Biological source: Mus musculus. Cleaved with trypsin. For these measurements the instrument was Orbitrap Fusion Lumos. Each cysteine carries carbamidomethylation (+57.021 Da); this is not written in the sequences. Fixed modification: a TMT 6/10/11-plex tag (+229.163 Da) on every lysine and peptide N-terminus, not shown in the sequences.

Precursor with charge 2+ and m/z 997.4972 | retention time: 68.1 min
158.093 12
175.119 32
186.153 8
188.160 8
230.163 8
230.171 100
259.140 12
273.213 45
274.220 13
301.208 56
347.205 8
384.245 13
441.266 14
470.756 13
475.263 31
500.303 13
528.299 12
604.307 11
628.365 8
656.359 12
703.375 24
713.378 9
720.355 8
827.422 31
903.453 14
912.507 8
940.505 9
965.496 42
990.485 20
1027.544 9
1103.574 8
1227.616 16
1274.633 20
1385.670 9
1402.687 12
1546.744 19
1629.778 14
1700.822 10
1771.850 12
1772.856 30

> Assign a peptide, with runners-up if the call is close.
AM(+15.99)GSQGNLSAEVEQATR
Confidence in the match: high, 99%

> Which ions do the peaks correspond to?
158.093 = y1-NH3 | 175.119 = y1 | 230.171 = whole tag | 259.140 = y2-NH3 | 273.213 = a1 | 301.208 = b1 | 347.205 = y3 | 384.245 = b2-CH4SO | 441.266 = b3-CH4SO | 475.263 = y4 | 528.299 = b4-CH4SO | 604.307 = y5 | 656.359 = b5-CH4SO | 703.375 = y6 | 713.378 = b6-CH4SO | 720.355 = b5 | 827.422 = b7-CH4SO | 903.453 = y8 | 940.505 = b8-CH4SO | 965.496 = precursor-CH4SO^2 | 990.485 = y9 | 1027.544 = b9-CH4SO | 1103.574 = y10 | 1227.616 = b11-CH4SO | 1274.633 = y12 | 1385.670 = y13-NH3 | 1402.687 = y13 | 1546.744 = y15 | 1629.778 = b14-H2O | 1700.822 = b15-H2O

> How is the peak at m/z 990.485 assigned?
The ion y9 gives the peak at m/z 990.485; it corresponds to the last 9 residues (SAEVEQATR), charge 1+.

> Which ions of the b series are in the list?
b1 and b5.

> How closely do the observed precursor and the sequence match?
Theoretical m/z = 997.4942, thus error = +3.1 ppm.

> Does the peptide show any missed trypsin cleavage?
Zero.